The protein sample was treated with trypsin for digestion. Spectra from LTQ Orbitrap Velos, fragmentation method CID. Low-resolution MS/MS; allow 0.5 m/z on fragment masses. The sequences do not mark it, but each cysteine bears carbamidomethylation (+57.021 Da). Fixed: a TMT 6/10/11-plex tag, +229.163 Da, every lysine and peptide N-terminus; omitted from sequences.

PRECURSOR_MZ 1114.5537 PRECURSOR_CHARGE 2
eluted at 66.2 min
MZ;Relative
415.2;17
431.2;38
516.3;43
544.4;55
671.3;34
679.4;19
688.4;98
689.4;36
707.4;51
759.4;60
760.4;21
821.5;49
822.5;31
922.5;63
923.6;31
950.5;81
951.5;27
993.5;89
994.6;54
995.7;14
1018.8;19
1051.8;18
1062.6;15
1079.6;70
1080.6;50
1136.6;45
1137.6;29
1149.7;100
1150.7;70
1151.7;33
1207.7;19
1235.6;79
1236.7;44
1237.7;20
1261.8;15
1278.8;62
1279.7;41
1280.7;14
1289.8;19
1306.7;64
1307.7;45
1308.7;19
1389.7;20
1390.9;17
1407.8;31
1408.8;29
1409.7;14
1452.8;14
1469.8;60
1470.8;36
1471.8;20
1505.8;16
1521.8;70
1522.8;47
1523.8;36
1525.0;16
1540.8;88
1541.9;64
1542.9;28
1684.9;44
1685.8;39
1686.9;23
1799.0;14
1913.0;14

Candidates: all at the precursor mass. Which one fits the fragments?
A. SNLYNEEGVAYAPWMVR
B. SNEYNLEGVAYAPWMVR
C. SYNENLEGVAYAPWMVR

The answer is SNLYNEEGVAYAPWMVR, option A.

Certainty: very high, 99%
Peak identities:
- 1149.7: y10
- 688.4: y5
- 993.5: y8
- 1540.8: b12
- 950.5: b6
- 1235.6: b9
- 1150.7: y10 13C
- 1079.6: b7
- 1521.8: y13
- 1306.7: b10
- 1541.9: b12 13C
- 922.5: y7
- 1278.8: y11
- 759.4: y6
- 1469.8: b11
- 544.4: b3
- 994.6: y8 13C
- 707.4: b4
- 1080.6: b7 13C
- 821.5: b5
- 1522.8: y13 13C
- 1136.6: b8
- 1307.7: b10 13C
- 1684.9: y14
- 1236.7: b9 13C
- 516.3: a3
- 1279.7: y11 13C
- 1685.8: y14 13C
- 431.2: b2
- 1470.8: b11 13C
- 689.4: y5 13C
- 1407.8: y12
- 923.6: y7 13C
- 822.5: b5 13C
- 1137.6: b8 13C
- 1408.8: y12 13C
- 951.5: b6 13C
- 760.4: y6 13C
- 1389.7: y12-H2O
- 1289.8: b10-NH3
- 1207.7: a9
- 679.4: a4
- 1390.9: y12-H2O 13C
- 1062.6: b7-NH3
- 1452.8: b11-NH3